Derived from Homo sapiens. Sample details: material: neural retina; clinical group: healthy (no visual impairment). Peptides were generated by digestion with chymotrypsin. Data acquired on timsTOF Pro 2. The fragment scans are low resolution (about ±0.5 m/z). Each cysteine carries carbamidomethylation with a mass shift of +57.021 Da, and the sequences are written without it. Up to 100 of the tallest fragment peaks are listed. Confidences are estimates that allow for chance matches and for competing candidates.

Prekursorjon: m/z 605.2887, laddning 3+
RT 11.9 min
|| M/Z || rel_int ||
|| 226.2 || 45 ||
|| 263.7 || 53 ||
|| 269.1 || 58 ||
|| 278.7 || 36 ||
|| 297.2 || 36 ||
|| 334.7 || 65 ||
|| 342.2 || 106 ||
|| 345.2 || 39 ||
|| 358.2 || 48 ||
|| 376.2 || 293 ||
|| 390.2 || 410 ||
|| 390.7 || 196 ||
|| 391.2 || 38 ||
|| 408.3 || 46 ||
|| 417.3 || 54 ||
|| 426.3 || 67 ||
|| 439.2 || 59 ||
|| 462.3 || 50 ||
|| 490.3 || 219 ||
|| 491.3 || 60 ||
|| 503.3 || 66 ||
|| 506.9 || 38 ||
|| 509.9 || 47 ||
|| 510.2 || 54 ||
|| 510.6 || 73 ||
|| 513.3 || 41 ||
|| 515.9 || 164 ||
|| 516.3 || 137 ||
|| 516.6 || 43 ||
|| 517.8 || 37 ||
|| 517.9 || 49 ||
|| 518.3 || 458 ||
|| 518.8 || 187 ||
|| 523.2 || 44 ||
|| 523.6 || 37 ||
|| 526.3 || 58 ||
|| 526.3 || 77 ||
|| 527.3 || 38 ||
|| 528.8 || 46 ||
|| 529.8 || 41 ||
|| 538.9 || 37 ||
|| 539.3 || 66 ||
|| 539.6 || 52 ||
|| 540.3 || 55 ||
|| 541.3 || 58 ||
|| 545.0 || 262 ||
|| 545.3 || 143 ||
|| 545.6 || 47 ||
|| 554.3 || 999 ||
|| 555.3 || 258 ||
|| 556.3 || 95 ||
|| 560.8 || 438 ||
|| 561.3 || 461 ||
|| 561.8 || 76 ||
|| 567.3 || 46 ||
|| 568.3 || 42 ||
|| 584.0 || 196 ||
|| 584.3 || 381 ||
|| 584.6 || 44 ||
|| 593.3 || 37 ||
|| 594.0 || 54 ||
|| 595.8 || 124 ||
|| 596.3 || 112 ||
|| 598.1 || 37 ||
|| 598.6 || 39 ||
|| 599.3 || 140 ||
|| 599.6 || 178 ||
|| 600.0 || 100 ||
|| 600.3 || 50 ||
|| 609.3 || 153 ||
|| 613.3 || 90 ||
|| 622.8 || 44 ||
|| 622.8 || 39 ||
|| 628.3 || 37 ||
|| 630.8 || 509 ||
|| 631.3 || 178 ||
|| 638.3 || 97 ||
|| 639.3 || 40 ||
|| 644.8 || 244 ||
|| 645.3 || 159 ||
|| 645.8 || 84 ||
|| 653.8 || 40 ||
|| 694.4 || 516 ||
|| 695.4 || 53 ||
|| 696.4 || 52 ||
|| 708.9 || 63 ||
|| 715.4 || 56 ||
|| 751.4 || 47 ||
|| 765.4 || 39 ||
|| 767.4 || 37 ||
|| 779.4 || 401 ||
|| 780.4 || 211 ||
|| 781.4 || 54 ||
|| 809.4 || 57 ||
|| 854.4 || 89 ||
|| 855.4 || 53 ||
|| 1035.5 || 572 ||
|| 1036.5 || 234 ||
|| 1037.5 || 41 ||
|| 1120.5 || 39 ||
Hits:
#1 RLM(ox)HPQPEDPAKESY (prob. 0.99)
Calculated mass: 1812.8465 Da; Error: -1.2 ppm; Explained intensity: 50%; Backbone bonds with an ion: 9 of 14; Protein: S-arrestin (SAG, P10523)
Peaks accounted for: 269.1 = y(2), 390.2 = b(6) 2+, 417.3 = b(3), 515.9 = y(13) 3+ or b(13) 3+, 518.3 = y(9) 2+, 526.3 = y(4), 545.0 = b(14) 3+, 554.3 = b(4), 555.3 = b(4) isotope, 560.8 = b(9) 2+, 599.6 = prec-H2O 3+, 609.3 = b(10) 2+, 630.8 = y(11) 2+, 644.8 = b(11) 2+, 694.4 = y(6), 695.4 = y(6) isotope, 779.4 = b(6), 780.4 = b(6) isotope, 809.4 = y(7), 1035.5 = y(9), 1036.5 = y(9) isotope, 1120.5 = b(9)